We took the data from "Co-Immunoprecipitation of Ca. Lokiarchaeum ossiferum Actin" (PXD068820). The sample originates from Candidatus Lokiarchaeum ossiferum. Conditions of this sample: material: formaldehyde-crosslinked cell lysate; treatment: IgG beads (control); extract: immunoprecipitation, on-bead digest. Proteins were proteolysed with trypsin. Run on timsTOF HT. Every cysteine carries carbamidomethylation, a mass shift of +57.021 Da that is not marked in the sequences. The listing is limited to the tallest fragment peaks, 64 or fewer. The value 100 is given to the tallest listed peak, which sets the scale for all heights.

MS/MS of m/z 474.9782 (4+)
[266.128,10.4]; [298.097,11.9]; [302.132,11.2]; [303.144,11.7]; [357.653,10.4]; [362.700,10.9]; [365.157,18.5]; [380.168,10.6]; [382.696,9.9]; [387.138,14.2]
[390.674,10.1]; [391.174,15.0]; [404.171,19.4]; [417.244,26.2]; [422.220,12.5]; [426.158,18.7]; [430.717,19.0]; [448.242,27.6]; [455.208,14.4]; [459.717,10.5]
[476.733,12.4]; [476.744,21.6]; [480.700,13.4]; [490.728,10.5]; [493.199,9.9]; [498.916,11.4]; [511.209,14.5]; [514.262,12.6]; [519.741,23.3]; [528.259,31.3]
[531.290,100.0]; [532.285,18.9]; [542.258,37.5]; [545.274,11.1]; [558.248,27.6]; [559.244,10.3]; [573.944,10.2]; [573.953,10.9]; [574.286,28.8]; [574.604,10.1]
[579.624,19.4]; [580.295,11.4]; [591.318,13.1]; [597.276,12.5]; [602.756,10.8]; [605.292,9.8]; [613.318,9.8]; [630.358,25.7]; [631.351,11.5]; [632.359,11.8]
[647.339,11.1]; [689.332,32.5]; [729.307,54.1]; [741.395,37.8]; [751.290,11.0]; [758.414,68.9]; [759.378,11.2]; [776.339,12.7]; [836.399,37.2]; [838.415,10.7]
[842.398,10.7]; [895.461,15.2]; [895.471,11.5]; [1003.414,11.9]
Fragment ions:
* 417.244 = y3
* 531.290 = y4
* 630.358 = y5
* 758.414 = y6
* 895.471 = y7
* 448.242 = y7(2+)
* 528.259 = y8(2+)
* 613.318 = y10(2+)
* 579.624 = y15(3+)
* 404.171 = b3
* 558.248 = b5
* 729.307 = b7
* 365.157 = b7(2+)
* 842.398 = b8
* 514.262 = y4-17
* 741.395 = y6-17
* 519.741 = y8-17(2+)
* 387.138 = b3-17
* 493.199 = b9-17(2+)
* 298.097 = CH internal
* 426.158 = CHQ internal
Hits:
1. CSRPGNGICHQVNLER 0.99
Mods: only the fixed ones; Chemical formula: C75H125N29O25S2; Monoisotopic mass: 1895.8843 Da; Mass error: -0.3 ppm; Intensity explained: 49%; Protein: 3-isopropylmalate dehydratase large subunit (NEF87_000074, A0ABY6HMI2); Position in protein: 123-138; Organism: Candidatus Lokiarchaeum